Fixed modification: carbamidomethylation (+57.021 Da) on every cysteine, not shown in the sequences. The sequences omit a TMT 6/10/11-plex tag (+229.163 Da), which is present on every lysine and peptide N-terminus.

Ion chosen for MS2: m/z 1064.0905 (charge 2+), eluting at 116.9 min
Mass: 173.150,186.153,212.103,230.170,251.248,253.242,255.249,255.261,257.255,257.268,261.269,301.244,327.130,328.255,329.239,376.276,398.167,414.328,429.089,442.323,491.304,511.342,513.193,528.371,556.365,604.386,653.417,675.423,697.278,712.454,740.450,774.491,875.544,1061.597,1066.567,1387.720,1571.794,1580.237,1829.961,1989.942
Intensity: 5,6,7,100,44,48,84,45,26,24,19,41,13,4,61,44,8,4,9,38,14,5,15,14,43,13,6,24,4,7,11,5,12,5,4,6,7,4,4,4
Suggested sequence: VLNPSPNDADTVAIDK
P(correct): 0.99
Precursor error: +1.9 ppm | Matched intensity: 59% | Cleavages seen: 12 of 15
What each peak is: {"internal NP": 212.103, "whole tag": 230.170, "a(1)": 301.244, "internal PND": 327.130, "b(1)": 329.239, "y(1)": 376.276, "internal PNDA": 398.167, "a(2)": 414.328, "b(2)": 442.323, "y(2)": 491.304, "internal PNDAD": 513.193, "a(3)": 528.371, "b(3)": 556.365, "y(3)": 604.386, "b(4)": 653.417, "y(4)": 675.423, "a(5)": 712.454, "b(5)": 740.450, "y(5)": 774.491, "y(6)": 875.544, "y(8)": 1061.597, "b(8)": 1066.567, "y(11)": 1387.720}

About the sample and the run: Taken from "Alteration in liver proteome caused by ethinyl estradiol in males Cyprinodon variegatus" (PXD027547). Sampled organism(s): Cyprinodon variegatus. The sample: run type: fraction series; material: liver; sex: male; TMT mix: 5 ethinyl estradiol 100 ng/L pools and 5 solvent control (DMSO) pools; time: 7 days exposure. Protein cleavage by trypsin. Instrument | LTQ Orbitrap Elite.